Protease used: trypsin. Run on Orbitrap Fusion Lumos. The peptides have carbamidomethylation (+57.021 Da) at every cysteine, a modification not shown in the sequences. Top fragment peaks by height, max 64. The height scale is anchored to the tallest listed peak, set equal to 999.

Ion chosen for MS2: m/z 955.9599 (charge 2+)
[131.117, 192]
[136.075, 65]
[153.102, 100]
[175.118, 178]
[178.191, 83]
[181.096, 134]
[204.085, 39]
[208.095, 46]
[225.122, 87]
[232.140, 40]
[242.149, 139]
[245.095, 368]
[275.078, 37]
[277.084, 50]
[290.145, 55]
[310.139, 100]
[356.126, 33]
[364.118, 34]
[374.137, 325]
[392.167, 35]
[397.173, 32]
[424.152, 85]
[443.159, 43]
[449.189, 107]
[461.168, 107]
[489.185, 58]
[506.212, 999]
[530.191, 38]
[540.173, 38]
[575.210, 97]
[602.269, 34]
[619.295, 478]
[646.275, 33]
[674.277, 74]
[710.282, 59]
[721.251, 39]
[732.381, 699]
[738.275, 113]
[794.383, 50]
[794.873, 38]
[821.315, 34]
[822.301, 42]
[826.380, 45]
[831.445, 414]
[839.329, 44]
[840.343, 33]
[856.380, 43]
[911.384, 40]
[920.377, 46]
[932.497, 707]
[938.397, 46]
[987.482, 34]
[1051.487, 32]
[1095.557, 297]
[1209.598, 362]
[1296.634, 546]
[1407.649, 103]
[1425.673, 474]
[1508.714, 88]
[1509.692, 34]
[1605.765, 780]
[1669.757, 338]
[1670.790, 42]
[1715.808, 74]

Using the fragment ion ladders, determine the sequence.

The precursor ion (m/z 955.9599, charge 2+) has a neutral mass of 1909.905 Da.

Take water plus a proton (19.018) as the start and read the y series from the C-terminus:
y1 175.118: +156.100 = R
y2 232.140: +57.022 = G
y3 392.167: +160.027 = C(+57.02)
y4 449.189: +57.022 = G
y5 506.212: +57.023 = G
y6 619.295: +113.083 = L/I
y7 732.381: +113.086 = L/I
y8 831.445: +99.064 = V
y9 932.497: +101.052 = T
y10 1095.557: +163.060 = Y
y11 1209.598: +114.041 = N
y12 1296.634: +87.036 = S
y13 1425.673: +129.039 = E
y15 1669.757: +244.084 = a gap, perhaps D + E, or M(+15.99) + P
The whole peptide (MH+) lies 241.16 above the last y ion, matching a gap, perhaps L/I + Q

What the steps support is [gap 241.16][gap 244.084]ESNYTVLLGGCGR; they leave the rest open. L is written for L/I.

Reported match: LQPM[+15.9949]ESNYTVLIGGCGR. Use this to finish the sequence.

241.16 = LQ (calculated 241.143)
244.084 = PM[+15.9949] (calculated 244.088)
The whole peptide comes to 1909.903 Da, against 1909.905 measured.

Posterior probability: 0.99
Ion assignments: 506.212 [y5], 1605.765 [y15-CH4SO], 932.497 [y9], 732.381 [y7], 1296.634 [y12], 619.295 [y6], 1425.673 [y13], 831.445 [y8], 245.095 [int. PM[+15.9949]], 1209.598 [y11], 1669.757 [y15], 374.137 [int. PM[+15.9949]E], 1095.557 [y10], 175.118 [y1], 242.149 [b2], 738.275 [int. PM[+15.9949]ESNY], 461.168 [int. PM[+15.9949]ES], 449.189 [y4], 1407.649 [y13-H2O], 575.210 [int. PM[+15.9949]ESN], 1508.714 [y14-CH4SO], 225.122 [b2-NH3], 136.075 [immonium Y], 489.185 [y5-NH3], 277.084 [int. M[+15.9949]E], 826.380 [y15-H2O 2+], 232.140 [y2], 275.078 [int. GGC], 392.167 [y3], 602.269 [y6-NH3], 364.118 [int. M[+15.9949]ES], 356.126 [int. PM[+15.9949]E-H2O]